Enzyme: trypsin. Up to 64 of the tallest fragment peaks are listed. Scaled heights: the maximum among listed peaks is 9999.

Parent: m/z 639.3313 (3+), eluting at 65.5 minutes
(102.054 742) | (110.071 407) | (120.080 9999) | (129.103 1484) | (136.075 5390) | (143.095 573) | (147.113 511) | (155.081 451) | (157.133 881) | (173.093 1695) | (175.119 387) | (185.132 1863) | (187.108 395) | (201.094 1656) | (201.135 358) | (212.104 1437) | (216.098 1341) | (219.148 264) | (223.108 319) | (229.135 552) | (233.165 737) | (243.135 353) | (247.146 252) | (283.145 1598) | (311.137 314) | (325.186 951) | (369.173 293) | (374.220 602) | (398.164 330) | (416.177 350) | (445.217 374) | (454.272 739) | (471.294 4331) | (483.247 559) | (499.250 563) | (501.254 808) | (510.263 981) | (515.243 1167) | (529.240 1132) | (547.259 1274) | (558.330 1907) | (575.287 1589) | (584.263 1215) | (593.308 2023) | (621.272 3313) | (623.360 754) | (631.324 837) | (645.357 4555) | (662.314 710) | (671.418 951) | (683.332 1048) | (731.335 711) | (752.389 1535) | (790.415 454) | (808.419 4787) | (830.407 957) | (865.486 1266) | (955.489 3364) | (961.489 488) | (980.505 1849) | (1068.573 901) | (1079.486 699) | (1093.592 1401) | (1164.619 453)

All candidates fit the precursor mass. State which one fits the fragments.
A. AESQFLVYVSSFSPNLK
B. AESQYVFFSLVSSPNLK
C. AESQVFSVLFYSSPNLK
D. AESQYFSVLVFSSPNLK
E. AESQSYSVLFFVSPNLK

Which one? C, AESQVFSVLFYSSPNLK. The counts of b and y ions that match are 4 for A, 5 for B, 10 for C, 5 for D and 4 for E.

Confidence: 0.99
Ions assigned: 120.08 (imm F), 136.08 (imm Y), 808.42 (y7), 645.36 (y6), 471.29 (y4), 955.49 (y8), 558.33 (y5), 173.09 (a2), 283.15 (int. FY-CO), 129.10 (y1-H2O), 212.10 (int. PN), 216.10 (int. SQ), 515.24 (b5), 830.41 (b8-H2O), 325.19 (int. PNL), 1068.57 (y9), 102.05 (imm E), 731.34 (b7-H2O), 662.31 (b6), 147.11 (y1), 790.42 (y7-H2O), 187.11 (int. SV), 416.18 (b4), 398.16 (b4-H2O), 311.14 (int. FY), 219.15 (int. VF-CO), 247.15 (int. VF)